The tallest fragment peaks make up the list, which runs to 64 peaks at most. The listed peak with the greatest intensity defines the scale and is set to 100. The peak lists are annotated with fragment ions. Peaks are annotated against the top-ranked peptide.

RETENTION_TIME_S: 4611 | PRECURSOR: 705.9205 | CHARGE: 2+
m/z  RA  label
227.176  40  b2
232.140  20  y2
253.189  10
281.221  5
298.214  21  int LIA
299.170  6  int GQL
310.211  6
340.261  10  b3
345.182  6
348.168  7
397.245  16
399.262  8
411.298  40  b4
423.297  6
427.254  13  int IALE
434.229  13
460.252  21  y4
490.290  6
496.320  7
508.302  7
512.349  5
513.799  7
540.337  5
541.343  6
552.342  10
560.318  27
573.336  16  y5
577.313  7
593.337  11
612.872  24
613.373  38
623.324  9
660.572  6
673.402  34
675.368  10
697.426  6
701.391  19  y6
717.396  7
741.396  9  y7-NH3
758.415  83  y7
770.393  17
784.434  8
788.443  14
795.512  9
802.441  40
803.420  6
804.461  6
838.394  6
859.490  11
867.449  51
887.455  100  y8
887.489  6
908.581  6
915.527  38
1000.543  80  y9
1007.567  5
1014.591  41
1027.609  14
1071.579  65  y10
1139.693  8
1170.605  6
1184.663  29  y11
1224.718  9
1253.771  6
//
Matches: {"ILIALEGQLLDGR": 0.50, "ILLALEGQLLDGR": 0.50}
The sequence fits with Ile and with Leu.

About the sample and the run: The sample was prepared from Adineta vaga. The sample: material: whole animal soluble protein extract. The peptides come from proteins digested with trypsin. The spectra were recorded on timsTOF Pro.